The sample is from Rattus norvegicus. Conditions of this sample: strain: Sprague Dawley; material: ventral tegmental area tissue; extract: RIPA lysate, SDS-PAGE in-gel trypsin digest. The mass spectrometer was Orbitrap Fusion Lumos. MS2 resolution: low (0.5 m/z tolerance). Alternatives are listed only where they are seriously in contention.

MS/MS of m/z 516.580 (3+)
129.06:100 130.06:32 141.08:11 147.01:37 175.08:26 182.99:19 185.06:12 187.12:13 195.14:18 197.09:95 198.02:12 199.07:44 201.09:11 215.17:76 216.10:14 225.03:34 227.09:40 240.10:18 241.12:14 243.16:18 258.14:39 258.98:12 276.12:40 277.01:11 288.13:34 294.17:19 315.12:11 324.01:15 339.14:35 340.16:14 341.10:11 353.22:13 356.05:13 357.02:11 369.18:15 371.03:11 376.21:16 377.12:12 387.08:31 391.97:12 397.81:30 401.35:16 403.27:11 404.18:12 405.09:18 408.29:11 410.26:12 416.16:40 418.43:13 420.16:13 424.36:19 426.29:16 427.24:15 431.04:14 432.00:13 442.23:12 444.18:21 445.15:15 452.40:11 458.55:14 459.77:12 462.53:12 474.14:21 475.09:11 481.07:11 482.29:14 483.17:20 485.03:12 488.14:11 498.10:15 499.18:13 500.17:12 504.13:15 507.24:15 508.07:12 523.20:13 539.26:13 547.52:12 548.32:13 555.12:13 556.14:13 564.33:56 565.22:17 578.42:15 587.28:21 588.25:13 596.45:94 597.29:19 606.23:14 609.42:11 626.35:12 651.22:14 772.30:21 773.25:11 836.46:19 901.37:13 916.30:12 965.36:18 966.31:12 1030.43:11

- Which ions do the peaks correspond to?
  147.01,y1
276.12,y2
405.09,y3
504.13,y4
651.22,y5
836.46,y7
965.36,y8
483.17,y8++
596.45,y10++
243.16,b2
129.06,y1-H2O
225.03,b2-H2O
339.14,b3-H2O
215.17,a2
966.31,y8 13C

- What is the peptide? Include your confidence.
  ELNPEEGKM(ox)VEEK
Posterior probability: 99%

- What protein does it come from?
  Microtubule-actin cross-linking factor 1 (Macf1, D3ZHV2), residues 3891 to 3903.

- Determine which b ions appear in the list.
  b2.

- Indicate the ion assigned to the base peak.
  The signal at m/z 129.06 is annotated y1-H2O: the last residue (K), charge 1+ after loss of water.

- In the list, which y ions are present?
  y1, y2, y3, y4, y5, y7, y8 and y10.